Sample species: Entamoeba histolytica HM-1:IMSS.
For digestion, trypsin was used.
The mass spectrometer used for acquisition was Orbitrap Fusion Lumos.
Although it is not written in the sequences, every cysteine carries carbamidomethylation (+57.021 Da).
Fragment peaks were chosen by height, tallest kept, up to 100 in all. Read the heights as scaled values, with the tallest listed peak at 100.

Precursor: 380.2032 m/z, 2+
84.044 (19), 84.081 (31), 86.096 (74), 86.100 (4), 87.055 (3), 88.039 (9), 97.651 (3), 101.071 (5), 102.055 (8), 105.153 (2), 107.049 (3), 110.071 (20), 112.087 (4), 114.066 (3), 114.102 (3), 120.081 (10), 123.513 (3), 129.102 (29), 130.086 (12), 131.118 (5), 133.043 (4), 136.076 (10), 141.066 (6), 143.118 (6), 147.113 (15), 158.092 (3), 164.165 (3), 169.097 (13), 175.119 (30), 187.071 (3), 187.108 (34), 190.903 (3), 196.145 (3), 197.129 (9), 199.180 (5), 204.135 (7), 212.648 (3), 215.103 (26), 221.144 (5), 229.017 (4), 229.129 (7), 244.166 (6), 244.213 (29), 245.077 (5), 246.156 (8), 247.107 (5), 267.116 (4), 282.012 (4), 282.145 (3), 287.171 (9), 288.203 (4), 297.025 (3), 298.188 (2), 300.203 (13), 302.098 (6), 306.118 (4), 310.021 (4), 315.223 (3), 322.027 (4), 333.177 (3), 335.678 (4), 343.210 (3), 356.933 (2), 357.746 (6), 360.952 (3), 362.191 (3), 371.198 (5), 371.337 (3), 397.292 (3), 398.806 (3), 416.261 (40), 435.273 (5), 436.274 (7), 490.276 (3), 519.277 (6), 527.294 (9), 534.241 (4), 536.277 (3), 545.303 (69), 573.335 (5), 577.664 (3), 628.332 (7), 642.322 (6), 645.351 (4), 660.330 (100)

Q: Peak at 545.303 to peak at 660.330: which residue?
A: Between the peaks lies a gap of 115.027, matching aspartate (D), for which the residue mass is 115.027.

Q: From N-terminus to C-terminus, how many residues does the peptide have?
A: Residue count: 7.

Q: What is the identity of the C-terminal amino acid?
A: R, arginine.

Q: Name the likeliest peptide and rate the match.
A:
#1 VDEGLAR, firm

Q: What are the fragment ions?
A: y1 +R 175.12 | y2 +A 246.16 | y4 +GL 416.26 | y5 +E 545.30 | y6 +D 660.33 | b2 +VD 215.10 | y1-NH3 158.09 | y2-NH3 229.13 | y5-H2O 527.29 | y6-H2O 642.32 | a2 187.11 | precursor-H2O²⁺ 371.20 | internal EG 187.07 | internal DE 245.08 | internal DEG 302.10 | imm(E-H2O) 84.04 | imm(L/I) 86.10 | imm(D) 88.04 | imm(E) 102.06 | imm(R-NH3) 112.09

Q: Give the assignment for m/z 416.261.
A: The ion at m/z 416.261 is y4, corresponding to the last 4 residues (GLAR), charge 1+.